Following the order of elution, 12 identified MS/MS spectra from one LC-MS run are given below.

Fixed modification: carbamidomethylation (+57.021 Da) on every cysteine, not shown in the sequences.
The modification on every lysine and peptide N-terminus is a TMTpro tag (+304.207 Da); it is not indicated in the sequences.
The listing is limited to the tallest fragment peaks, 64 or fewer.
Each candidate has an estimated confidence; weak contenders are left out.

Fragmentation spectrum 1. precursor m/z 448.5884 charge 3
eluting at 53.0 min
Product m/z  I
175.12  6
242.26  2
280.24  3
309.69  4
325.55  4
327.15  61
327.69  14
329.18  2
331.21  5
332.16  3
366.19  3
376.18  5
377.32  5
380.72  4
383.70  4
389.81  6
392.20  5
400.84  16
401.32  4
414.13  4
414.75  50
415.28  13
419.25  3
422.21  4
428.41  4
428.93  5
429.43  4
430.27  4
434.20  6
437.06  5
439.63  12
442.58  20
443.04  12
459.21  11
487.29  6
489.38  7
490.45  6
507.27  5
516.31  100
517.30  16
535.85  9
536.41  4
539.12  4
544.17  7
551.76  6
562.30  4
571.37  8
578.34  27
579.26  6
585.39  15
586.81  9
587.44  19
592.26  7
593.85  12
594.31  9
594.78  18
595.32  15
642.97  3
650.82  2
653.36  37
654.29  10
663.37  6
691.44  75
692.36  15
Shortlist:
* SWLHGQGVR (confidence 99%)
Fragment matches: 175.12 is y1+; 327.15 is y6++; 331.21 is y3+; 383.70 is y7++; 392.20 is b1+; 414.75 is b4++; 459.21 is y4+; 507.27 is b6++; 516.31 is y5+; 517.30 is y5+ isotope; 535.85 is b7++; 578.34 is b2+; 579.26 is b2+ isotope; 585.39 is b8++; 653.36 is y6+; 654.29 is y6+ isotope; 691.44 is b3+; 692.36 is b3+ isotope

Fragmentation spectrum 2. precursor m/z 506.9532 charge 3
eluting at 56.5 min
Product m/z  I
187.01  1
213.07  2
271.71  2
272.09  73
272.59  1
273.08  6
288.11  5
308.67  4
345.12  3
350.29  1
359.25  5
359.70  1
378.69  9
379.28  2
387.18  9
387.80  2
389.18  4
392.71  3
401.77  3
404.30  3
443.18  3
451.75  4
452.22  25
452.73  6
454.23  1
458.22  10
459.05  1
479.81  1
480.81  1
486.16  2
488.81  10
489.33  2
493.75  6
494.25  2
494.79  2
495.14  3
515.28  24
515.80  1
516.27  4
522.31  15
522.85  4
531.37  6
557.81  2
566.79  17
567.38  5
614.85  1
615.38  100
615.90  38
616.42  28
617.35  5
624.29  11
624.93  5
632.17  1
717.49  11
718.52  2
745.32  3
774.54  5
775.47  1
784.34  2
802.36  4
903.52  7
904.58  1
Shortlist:
* VVITGETGADPR (confidence 99%)
Fragment matches: 272.09 is y2+; 387.18 is y3+; 392.71 is y8-H2O++; 401.77 is y8++; 404.30 is b1+; 452.22 is y9++ or b6++; 458.22 is y4+; 459.05 is y4+ isotope; 493.75 is b7-H2O++; 515.28 is y5+; 522.31 is b8-H2O++; 531.37 is b8++; 566.79 is b9++; 615.38 is b10-H2O++; 624.29 is b10++; 717.49 is b4+; 718.52 is b4+ isotope; 745.32 is y7+; 774.54 is b5+; 775.47 is b5+ isotope; 802.36 is y8+; 903.52 is b6+; 904.58 is b6+ isotope

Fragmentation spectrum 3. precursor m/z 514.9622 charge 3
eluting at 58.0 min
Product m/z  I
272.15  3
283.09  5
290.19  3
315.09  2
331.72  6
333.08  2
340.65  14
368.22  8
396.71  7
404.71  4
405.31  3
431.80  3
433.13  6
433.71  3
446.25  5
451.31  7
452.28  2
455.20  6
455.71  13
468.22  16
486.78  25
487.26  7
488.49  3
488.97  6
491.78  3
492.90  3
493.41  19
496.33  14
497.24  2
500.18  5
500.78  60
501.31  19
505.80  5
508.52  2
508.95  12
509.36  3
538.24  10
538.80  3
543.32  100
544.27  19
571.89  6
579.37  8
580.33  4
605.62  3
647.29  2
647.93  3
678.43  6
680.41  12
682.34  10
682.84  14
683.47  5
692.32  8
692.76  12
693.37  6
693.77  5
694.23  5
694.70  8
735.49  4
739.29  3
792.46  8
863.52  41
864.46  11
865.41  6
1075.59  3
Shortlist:
* YPLGGAHPLTGR (confidence 99%)
Fragment matches: 340.65 is y6++; 404.71 is y8++; 446.25 is y4+; 468.22 is b1+; 500.78 is b7++; 508.95 is parent-H2O+++; 538.24 is y11++; 543.32 is y5+; 544.27 is y5+ isotope; 678.43 is b3+; 680.41 is y6+; 735.49 is b4+; 792.46 is b5+; 863.52 is b6+; 864.46 is b6+ isotope; 1075.59 is y11+

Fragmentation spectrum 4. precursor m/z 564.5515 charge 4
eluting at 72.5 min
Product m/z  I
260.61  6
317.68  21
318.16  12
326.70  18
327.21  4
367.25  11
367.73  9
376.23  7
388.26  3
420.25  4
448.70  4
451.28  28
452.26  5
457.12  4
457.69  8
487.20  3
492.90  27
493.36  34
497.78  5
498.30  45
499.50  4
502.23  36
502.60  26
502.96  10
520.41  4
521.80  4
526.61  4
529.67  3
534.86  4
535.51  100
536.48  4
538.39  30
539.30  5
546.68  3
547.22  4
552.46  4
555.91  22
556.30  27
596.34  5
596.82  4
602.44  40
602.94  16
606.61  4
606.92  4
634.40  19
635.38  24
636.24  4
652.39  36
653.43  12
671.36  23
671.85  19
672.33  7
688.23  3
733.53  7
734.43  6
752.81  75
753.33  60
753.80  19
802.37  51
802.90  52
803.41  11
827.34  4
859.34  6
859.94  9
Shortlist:
* DVAWHAGNWYVNSK (confidence 99%)
Fragment matches: 326.70 is y3++; 420.25 is b1+; 451.28 is y1+; 452.26 is y1+ isotope; 492.90 is b6++; 520.41 is y2-H2O+; 538.39 is y2+; 539.30 is y2+ isotope; 556.30 is y11+++; 634.40 is y3-H2O+; 635.38 is y3-NH3+; 636.24 is y3-NH3+ isotope; 652.39 is y3+; 653.43 is y3+ isotope; 671.36 is b9++; 733.53 is y4-H2O+; 752.81 is b10++; 802.90 is b11++

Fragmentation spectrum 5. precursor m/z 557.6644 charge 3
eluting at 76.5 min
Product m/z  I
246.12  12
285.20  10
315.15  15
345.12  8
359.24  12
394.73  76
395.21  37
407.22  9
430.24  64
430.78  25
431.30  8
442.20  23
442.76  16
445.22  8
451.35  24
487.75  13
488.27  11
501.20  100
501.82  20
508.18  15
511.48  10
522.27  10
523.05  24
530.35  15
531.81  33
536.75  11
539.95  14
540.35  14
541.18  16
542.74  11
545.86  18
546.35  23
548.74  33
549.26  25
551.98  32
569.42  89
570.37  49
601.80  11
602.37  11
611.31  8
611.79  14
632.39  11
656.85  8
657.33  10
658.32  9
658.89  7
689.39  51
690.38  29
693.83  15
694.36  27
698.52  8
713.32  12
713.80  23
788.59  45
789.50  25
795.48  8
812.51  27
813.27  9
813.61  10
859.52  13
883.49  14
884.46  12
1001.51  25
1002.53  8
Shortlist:
* VDLGVADQPILAR (confidence 99%)
Fragment matches: 246.12 is y2+; 345.12 is b4++; 359.24 is y3+; 430.24 is b6++; 442.20 is y8++; 487.75 is b7++; 569.42 is y5+; 632.39 is b3+; 656.85 is b10++; 689.39 is b4+; 690.38 is b4+ isotope; 713.80 is b11++; 788.59 is b5+; 789.50 is b5+ isotope; 812.51 is y7+; 859.52 is b6+; 883.49 is y8+

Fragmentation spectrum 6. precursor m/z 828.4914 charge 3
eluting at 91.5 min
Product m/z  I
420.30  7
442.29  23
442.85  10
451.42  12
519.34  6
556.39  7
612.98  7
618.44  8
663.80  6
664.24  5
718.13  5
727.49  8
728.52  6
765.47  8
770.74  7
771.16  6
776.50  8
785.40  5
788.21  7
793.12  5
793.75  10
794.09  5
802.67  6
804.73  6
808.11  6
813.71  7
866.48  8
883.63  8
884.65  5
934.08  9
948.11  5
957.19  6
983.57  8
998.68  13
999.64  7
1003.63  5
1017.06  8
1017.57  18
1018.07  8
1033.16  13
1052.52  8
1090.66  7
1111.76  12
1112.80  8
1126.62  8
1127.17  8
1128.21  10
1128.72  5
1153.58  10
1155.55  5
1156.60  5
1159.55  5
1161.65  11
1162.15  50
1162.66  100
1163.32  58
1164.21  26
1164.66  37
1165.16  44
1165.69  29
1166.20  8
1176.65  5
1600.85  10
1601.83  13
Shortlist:
* DVVFTYETILDKK (confidence 90%)
Fragment matches: 420.30 is b1+; 442.29 is y2++; 451.42 is y1+; 519.34 is b2+; 556.39 is y4++; 612.98 is y5++; 618.44 is b3+; 765.47 is b4+; 866.48 is b5+; 883.63 is y2+; 884.65 is y2+ isotope; 983.57 is y11++; 998.68 is y3+; 999.64 is y3+ isotope; 1017.57 is b12++; 1111.76 is y4+; 1112.80 is y4+ isotope; 1600.85 is b11+

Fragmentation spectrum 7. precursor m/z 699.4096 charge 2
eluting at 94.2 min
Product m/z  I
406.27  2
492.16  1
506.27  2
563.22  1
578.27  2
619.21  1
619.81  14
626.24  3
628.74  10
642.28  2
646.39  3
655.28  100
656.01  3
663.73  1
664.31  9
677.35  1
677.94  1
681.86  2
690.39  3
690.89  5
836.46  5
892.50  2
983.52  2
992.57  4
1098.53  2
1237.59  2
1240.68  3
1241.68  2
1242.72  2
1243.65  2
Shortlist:
* TPLFEFALR (confidence 90%)
Fragment matches: 690.39 is parent-H2O++; 892.50 is b5+; 992.57 is y8+

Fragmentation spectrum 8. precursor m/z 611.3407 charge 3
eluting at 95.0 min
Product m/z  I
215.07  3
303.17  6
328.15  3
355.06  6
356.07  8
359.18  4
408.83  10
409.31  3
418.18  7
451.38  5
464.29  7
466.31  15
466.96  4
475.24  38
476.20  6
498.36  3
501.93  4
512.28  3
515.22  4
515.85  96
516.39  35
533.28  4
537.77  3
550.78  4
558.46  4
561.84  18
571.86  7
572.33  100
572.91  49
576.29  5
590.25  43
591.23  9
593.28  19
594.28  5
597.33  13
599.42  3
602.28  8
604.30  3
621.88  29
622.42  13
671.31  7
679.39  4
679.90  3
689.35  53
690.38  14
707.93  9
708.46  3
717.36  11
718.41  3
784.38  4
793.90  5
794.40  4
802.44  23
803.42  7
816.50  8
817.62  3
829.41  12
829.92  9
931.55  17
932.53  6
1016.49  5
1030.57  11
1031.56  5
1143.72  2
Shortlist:
* ELGLVDVLVDGDGAR (confidence 99%)
Fragment matches: 303.17 is y3+; 408.83 is b5++; 418.18 is y4+; 451.38 is y9++; 466.31 is b6++; 475.24 is y5+; 476.20 is y5+ isotope; 515.85 is b7++; 558.46 is y11++; 572.33 is b8++; 576.29 is a3+; 590.25 is y6+; 591.23 is y6+ isotope; 604.30 is b3+; 621.88 is b9++; 671.31 is y7-H2O+; 679.39 is b10++; 689.35 is y7+; 690.38 is y7+ isotope; 707.93 is b11++; 717.36 is b4+; 718.41 is b4+ isotope; 784.38 is y8-H2O+; 793.90 is b13++; 802.44 is y8+; 803.42 is y8+ isotope; 816.50 is b5+; 817.62 is b5+ isotope; 829.41 is b14++; 931.55 is b6+; 932.53 is b6+ isotope; 1016.49 is y10+; 1030.57 is b7+; 1031.56 is b7+ isotope; 1143.72 is b8+

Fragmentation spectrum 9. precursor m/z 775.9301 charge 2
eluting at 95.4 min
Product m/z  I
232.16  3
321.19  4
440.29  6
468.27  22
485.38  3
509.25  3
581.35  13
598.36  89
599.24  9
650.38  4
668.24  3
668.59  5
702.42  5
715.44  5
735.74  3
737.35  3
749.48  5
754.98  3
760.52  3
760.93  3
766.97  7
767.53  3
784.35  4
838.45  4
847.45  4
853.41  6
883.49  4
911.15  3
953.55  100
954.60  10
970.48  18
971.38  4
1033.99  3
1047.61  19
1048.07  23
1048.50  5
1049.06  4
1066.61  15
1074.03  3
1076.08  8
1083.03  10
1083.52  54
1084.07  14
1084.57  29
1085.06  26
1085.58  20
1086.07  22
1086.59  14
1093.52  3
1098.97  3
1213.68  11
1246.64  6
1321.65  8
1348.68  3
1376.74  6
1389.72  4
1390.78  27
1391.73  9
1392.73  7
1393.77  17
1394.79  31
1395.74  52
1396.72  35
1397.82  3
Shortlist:
* YLSVADIFYR (confidence 99%)
Fragment matches: 321.19 is y2-NH3+; 440.29 is a1+; 468.27 is b1+; 485.38 is y3+; 581.35 is b2+; 598.36 is y4+; 599.24 is y4+ isotope; 650.38 is b3-H2O+; 749.48 is b4-H2O+; 766.97 is parent-H2O++; 784.35 is y6+; 838.45 is b5+; 883.49 is y7+; 953.55 is b6+; 954.60 is b6+ isotope; 970.48 is y8+; 971.38 is y8+ isotope; 1066.61 is b7+; 1083.52 is y9+; 1213.68 is b8+; 1376.74 is b9+

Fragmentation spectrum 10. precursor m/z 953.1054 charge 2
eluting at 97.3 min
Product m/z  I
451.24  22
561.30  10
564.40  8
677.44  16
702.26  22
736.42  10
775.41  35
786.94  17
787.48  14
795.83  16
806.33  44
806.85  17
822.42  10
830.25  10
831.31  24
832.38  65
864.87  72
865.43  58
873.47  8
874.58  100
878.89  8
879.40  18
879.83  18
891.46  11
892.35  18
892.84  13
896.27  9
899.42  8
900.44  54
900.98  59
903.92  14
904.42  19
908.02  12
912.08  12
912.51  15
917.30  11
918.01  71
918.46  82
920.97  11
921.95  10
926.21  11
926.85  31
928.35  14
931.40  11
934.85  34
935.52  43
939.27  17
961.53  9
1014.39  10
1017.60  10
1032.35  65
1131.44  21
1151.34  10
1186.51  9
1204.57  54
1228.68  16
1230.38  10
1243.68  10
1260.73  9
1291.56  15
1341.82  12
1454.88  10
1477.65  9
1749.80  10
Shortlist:
* AGLVQDLNIIIK (confidence 90%)
Fragment matches: 451.24 is y1+; 564.40 is y2+; 677.44 is y3+; 904.42 is y5+; 1017.60 is y6+; 1228.68 is b9+; 1243.68 is y8-NH3+; 1260.73 is y8+; 1341.82 is b10+; 1454.88 is b11+

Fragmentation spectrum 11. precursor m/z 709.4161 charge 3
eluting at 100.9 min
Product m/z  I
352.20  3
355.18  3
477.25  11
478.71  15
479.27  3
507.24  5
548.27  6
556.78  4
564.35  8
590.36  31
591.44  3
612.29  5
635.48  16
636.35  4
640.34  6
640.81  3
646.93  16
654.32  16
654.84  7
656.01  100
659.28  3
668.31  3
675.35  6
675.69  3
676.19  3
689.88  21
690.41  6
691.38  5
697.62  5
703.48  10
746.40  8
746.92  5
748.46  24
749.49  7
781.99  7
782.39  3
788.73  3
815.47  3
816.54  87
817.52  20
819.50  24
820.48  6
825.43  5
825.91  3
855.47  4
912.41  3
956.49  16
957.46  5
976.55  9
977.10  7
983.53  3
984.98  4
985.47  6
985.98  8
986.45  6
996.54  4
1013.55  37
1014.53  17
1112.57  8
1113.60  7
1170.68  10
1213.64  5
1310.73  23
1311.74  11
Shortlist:
* GDILLPTVGHALAFIER (confidence 99%)
Fragment matches: 477.25 is b2+; 478.71 is y8++; 556.78 is y10++; 564.35 is y4+; 590.36 is b3+; 591.44 is b3+ isotope; 635.48 is y5+; 636.35 is y5+ isotope; 646.93 is y12-H2O++; 654.32 is b10++; 656.01 is y12++; 689.88 is b11++; 703.48 is b4+; 746.40 is b12++; 748.46 is y6+; 749.49 is y6+ isotope; 781.99 is b13++; 816.54 is b5+; 817.52 is b5+ isotope; 819.50 is y7+; 820.48 is y7+ isotope; 825.43 is y15++; 855.47 is b14++; 956.49 is y8+; 957.46 is y8+ isotope; 976.55 is b16++; 1013.55 is y9+; 1112.57 is y10+; 1170.68 is b9+; 1213.64 is y11+; 1310.73 is y12+; 1311.74 is y12+ isotope

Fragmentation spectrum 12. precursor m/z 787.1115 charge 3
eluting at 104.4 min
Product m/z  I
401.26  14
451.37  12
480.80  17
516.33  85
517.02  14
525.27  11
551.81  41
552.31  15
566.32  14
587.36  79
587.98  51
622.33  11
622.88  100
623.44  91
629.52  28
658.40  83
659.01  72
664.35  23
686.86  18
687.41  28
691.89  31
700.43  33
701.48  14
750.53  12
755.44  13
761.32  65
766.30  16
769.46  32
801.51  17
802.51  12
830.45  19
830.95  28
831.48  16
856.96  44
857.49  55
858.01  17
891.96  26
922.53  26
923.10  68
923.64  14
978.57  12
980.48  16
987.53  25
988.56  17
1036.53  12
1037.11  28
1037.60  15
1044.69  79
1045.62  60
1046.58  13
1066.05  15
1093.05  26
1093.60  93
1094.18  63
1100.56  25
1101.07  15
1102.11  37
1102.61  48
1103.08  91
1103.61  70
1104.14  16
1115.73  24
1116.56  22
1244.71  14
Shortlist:
* LSAVDVAAAAAAGDATALDLIR (confidence 90%)
Fragment matches: 401.26 is y3+; 516.33 is y4+; 622.88 is b11++; 629.52 is y13++ or y5+; 658.40 is b12++; 686.86 is b13++; 700.43 is y6+; 701.48 is y6+ isotope; 801.51 is y7+; 830.45 is b16++; 856.96 is b17-H2O++; 922.53 is b18++; 987.53 is y9+; 988.56 is y9+ isotope; 1036.53 is b20++; 1044.69 is y10+; 1045.62 is y10+ isotope; 1093.60 is b21++; 1102.61 is b9+; 1115.73 is y11+; 1244.71 is b11+

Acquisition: The specimen is from Streptomyces formicae. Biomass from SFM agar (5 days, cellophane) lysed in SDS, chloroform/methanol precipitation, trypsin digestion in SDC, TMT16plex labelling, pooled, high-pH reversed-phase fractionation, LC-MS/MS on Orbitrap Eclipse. Recorded for this sample: material: whole-cell biomass; medium: SFM agar; time: 5 days growth. The peptides result from digestion with trypsin. The peptide ions were fragmented by CID; the mass spectrometer was Orbitrap Eclipse. The fragment scans are low resolution (about ±0.5 m/z).